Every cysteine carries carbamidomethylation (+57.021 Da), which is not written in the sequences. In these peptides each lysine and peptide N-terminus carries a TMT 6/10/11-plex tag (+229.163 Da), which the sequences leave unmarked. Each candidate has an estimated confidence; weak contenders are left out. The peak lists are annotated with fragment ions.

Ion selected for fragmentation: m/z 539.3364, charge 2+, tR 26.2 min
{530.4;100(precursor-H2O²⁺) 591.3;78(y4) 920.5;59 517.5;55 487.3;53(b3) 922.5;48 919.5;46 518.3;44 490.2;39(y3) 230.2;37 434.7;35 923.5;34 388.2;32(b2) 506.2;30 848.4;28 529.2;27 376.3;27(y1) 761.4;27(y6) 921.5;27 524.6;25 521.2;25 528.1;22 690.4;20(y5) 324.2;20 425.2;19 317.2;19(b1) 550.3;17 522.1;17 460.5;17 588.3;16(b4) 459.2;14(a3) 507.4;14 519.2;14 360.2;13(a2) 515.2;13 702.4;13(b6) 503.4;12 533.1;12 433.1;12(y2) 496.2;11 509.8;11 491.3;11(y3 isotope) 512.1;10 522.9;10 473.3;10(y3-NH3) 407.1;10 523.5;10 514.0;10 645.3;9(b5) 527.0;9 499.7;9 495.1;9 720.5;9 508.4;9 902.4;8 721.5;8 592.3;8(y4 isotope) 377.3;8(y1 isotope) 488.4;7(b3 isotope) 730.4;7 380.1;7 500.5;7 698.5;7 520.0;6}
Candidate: SAVTGGK (99%)
Matched intensity: 37% | Bond coverage: 6 of 6 | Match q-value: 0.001 | Organism: Mus musculus | Observed mass: 1076.658 Da | Residues whose order the peaks leave open: none

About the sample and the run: The sample analysed here came from Mus musculus. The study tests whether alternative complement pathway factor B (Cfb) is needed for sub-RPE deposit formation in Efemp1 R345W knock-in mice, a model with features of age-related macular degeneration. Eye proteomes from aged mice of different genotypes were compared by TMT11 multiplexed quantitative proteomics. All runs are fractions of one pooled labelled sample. Whole eyes minus lens; reduction, alkylation, ethanol-chloroform precipitation, trypsin digestion, TMT11 labelling, pooled, high-pH reversed-phase fractionation into 12 fractions, SPS-MS3 on Orbitrap Fusion Lumos. Peptides were produced with trypsin as the protease. Which instrument and fragmentation? Orbitrap Fusion Lumos and CID. Fragments were measured at unit resolution, so match them within 0.5 m/z.